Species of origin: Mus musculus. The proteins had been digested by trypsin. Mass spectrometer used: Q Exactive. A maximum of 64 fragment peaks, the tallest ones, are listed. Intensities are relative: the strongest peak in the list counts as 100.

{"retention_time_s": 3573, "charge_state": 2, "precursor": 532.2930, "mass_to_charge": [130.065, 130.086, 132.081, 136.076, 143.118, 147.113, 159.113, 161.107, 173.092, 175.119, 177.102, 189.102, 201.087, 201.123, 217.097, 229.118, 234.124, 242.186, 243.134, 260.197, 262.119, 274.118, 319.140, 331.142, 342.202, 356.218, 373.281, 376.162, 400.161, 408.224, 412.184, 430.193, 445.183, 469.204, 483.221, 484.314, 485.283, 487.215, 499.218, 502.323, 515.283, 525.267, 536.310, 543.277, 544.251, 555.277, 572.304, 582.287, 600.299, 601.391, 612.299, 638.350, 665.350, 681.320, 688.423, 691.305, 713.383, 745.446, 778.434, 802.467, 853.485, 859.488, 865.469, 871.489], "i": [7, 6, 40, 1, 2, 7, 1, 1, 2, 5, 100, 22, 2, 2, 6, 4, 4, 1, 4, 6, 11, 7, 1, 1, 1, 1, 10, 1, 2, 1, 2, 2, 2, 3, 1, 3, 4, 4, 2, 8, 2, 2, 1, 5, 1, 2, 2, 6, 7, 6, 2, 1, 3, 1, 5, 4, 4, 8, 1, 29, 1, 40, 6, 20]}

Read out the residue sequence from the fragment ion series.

At charge 2+, a precursor m/z of 532.2930 gives a neutral mass of 1062.571 Da.

Stepping through the y ions from the C-terminus, beginning from water plus a proton (19.018):
y1 147.113: +128.095 = K
y2 260.197: +113.084 = L/I
y3 373.281: +113.084 = L/I
y4 502.323: +129.042 = E
y5 601.391: +99.068 = V
y6 688.423: +87.032 = S
y7 745.446: +57.023 = G
y8 802.467: +57.021 = G
y9 859.488: +57.021 = G
Interval from the last y ion to the full peptide (MH+): 204.09 = F with the terminal +57.02

b series (read from the N-terminus; start 1.007, a proton):
b2 262.119: +261.112 = a gap that could be F + N
b3 319.140: +57.021 = G
b4 376.162: +57.022 = G
b? 691.305: +315.143 = residues left unassigned
Going from the last b ion to the whole peptide (MH+ minus water): 354.26 = residues left unassigned

The peptide assignment is (+57.02)-FGGGSVELLK, for which the calculated mass is 1062.571 Da. The mass differences alone cannot distinguish L from I.

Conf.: 90%
Fragment matches: [(130.086, "y1-17"), (147.113, "y1"), (177.102, "a1"), (201.123, "int(VE-28)"), (229.118, "int(VE)"), (234.124, "a2"), (242.186, "y2-18"), (243.134, "int(EL)"), (260.197, "y2"), (262.119, "b2"), (319.140, "b3"), (342.202, "int(VEL)"), (356.218, "int(ELL)"), (373.281, "y3"), (376.162, "b4"), (445.183, "b5-18"), (484.314, "y4-18"), (502.323, "y4"), (544.251, "b6-18"), (601.391, "y5"), (688.423, "y6"), (691.305, "b7"), (745.446, "y7"), (802.467, "y8"), (859.488, "y9")]